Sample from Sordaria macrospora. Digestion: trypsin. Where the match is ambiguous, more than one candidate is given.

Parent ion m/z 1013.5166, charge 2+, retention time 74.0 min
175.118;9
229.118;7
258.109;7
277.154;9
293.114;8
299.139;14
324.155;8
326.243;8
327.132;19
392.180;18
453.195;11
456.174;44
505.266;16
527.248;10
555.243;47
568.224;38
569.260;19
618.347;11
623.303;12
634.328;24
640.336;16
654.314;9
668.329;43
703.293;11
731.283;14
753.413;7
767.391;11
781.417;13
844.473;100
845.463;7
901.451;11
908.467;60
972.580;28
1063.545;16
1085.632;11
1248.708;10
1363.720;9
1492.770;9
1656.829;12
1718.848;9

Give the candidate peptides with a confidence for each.
- (-17.03)-QVPPEEDYLKPLPGSFAR	99%

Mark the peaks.
y1 (175.118) | y6 (634.328) | y8 (844.473) | y9 (972.580) | y10 (1085.632) | y11 (1248.708) | y12 (1363.720) | y13 (1492.770) | y15 (1718.848) | y16++ (908.467) | int(PPE) (324.155) | int(DYL) (392.180) | int(PPEE) (453.195) | int(PPEED) (568.224) | int(PPEEDY) (731.283)

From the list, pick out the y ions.
y1, y6, y8, y9, y10, y11, y12, y13, y15 and y16.